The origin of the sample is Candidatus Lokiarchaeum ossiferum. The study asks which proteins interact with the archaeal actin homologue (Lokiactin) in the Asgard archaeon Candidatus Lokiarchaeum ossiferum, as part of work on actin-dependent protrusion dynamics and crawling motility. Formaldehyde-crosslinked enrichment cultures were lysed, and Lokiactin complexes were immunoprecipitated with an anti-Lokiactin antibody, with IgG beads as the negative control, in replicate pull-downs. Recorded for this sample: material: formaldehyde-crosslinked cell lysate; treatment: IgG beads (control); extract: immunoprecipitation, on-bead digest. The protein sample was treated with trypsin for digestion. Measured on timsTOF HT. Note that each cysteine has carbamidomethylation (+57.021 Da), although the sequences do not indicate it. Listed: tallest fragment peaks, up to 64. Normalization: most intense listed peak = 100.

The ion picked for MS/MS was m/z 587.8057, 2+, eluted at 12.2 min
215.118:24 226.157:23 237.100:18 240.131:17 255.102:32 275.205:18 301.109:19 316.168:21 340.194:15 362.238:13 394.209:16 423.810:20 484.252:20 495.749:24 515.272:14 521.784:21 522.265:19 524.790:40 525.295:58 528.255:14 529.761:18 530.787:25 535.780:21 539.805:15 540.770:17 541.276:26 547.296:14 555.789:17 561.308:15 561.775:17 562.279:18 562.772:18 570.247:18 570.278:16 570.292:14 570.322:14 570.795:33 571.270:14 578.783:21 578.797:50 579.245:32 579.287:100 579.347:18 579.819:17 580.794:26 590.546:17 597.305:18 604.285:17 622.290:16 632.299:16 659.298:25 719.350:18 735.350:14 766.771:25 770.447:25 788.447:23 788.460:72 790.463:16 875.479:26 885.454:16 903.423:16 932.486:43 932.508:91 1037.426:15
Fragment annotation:
275.205	y2 +KK
362.238	y3 +S
788.447	y7
875.479	y8 +S
932.508	y9 +G
530.787	y10 2+ +Q
597.305	b6
770.447	y7-H2O
521.784	y10-H2O 2+
522.265	y10-NH3 2+
215.118	a2
578.797	prec-H2O 2+
579.287	prec-NH3 2+
Hits:
- NQGSPIESSKK 99%
Elemental formula: C48H83N15O19
Calculated monoisotopic mass: 1173.5990 Da
Error: -1.8 ppm
Share of listed intensity explained: 29%
Cleavages seen: 7 of 10
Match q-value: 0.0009
Taxon: Candidatus Lokiarchaeum
Measured neutral mass: 1173.597 Da
Order not shown by the fragments: P5-I6, E7-S8